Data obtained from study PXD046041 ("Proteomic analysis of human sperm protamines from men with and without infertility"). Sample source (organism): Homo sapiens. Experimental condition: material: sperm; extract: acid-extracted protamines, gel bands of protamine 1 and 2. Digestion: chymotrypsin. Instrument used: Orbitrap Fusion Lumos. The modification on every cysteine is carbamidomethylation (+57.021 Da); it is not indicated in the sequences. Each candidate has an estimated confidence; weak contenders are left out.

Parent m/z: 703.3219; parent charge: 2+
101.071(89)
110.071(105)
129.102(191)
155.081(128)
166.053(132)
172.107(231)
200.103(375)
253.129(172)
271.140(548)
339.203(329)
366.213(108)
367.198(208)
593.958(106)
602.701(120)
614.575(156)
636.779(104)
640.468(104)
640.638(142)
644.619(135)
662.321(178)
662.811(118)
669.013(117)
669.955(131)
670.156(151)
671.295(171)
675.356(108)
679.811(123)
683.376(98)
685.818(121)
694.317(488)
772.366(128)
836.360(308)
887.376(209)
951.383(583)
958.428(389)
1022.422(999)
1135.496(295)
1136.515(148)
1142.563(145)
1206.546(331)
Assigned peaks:
  166.053 y1 +M[Oxidation]
  836.360 y7
  951.383 y8 +D
  1022.422 y9 +A
  1135.496 y10 +I
  1206.546 y11 +A
  200.103 b2 +QA
  271.140 b3 +A
  958.428 y9-CH4SO
  253.129 b3-H2O
  366.213 b4-H2O
  367.198 b4-NH3
  101.071 a1
  172.107 a2
  694.317 precursor-H2O++
Peptide: QAAIADAEQRGEM[Oxidation]
Certainty: 0.99
Runners-up: nothing close
Elemental formula: C55H92N18O23S; Monoisotopic mass: 1404.6303 Da; Explained intensity: 60%; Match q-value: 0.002; Measured neutral mass: 1404.629 Da; Residues whose order the peaks leave open: Q1-A2, A7-E12